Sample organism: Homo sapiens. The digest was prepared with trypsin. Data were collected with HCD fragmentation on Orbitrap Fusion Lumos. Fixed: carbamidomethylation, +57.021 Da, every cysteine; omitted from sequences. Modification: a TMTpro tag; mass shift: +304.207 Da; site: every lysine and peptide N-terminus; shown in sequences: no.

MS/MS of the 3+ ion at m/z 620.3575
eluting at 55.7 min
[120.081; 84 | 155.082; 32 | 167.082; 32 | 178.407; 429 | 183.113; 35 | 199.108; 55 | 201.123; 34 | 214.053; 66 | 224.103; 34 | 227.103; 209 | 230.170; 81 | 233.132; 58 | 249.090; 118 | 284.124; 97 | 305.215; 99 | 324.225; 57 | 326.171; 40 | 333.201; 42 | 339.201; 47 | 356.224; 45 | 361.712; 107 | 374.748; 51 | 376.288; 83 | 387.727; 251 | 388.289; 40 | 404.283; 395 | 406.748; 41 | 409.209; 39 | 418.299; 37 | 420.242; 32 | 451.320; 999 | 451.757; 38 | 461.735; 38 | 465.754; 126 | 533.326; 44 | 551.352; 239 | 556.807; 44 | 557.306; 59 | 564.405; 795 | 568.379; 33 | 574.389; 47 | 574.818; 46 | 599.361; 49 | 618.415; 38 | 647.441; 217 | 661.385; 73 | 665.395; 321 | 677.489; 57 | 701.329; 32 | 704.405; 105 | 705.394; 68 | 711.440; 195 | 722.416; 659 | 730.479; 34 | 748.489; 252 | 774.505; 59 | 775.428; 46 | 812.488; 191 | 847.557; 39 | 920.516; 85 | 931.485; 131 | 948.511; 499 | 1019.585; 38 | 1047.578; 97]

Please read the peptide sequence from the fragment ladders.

Precursor (3+) at m/z 620.3575: neutral mass 1858.051 Da.

y series, read from the C-terminus, beginning at water plus a proton (19.018):
y1 451.320: +432.302 = K(+304.21)
y2 564.405: +113.085 = L/I
y3 711.440: +147.035 = M(+15.99)
y4 812.488: +101.048 = T
Last y ion to whole peptide (MH+): 1046.57 = a stretch that the mass alone does not identify

In the b series, reading runs from the N-terminus and begins at a proton (1.007):
b1 404.283: +403.276 = V with the terminal +304.21
b2 551.352: +147.069 = F
b3 665.395: +114.043 = N
b4 722.416: +57.021 = G
b6 948.511: +226.095 = perhaps E + P (order unknown)
b7 1047.578: +99.067 = V

From these steps alone: VFNG{226.095}VTM(+15.99)LK. L is written for L/I.

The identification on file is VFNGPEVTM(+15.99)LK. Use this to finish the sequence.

226.095 = PE (calculated 226.095)
The whole peptide comes to 1858.052 Da, against 1858.051 measured.

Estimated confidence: very strong
Fragment matches:
* 120.08 = Imm-F
* 155.08 = GP internal
* 183.11 = VT-H2O internal
* 199.11 = PE-CO internal
* 201.12 = VT internal
* 227.10 = PE internal
* 249.09 = TM(+15.99) internal
* 284.12 = GPE internal
* 305.22 = tag ion
* 324.23 = y3-CH4SO++
* 326.17 = PEV internal
* 356.22 = y3++
* 374.75 = y4-CH4SO++
* 376.29 = a1
* 404.28 = b1
* 406.75 = y4++
* 451.32 = y1
* 551.35 = b2
* 564.41 = y2
* 647.44 = y3-CH4SO
* 665.40 = b3
* 704.41 = b4-H2O
* 705.39 = b4-NH3
* 711.44 = y3
* 722.42 = b4
* 748.49 = y4-CH4SO
* 812.49 = y4
* 847.56 = y5-CH4SO
* 920.52 = a6
* 931.49 = b6-NH3
* 948.51 = b6
* 1019.59 = a7
* 1047.58 = b7